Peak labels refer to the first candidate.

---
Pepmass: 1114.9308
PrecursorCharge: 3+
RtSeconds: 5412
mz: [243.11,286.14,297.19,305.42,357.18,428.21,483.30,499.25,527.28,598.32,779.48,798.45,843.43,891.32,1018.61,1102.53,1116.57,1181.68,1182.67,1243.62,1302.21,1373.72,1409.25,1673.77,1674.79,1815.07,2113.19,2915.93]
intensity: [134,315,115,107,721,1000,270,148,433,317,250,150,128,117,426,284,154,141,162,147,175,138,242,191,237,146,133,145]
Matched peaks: b3+ at 286.14, y3-H2O+ at 297.19, b4+ at 357.18, b5+ at 428.21, y5+ at 483.30, b6+ at 527.28, b7+ at 598.32, y8+ at 779.48, b10+ at 843.43, y11+ at 1018.61, y20+ at 1815.07
Best match: DVAAAVASGTAGSAADAAAPAKTAVSAAPAAPAKPAPAK (fairly high)
Modifications: none
Calculated monoisotopic mass: 3341.7579 Da
Mass error: +3.8 ppm
Backbone bonds with an ion: 10 of 38
Source protein: Dihydrolipoamide acetyltransferase component of pyruvate dehydrogenase complex (LtaPh_3627200, A0A640KUM4)
Protein positions: 182-220
Organism: Leishmania tarentolae

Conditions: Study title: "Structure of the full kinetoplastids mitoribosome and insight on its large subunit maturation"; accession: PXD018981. Species in the dataset: Leishmania tarentolae and Trypanosoma cruzi cruzi. Digest: trypsin. Tandem mass spectra were obtained on Q Exactive by means of HCD fragmentation.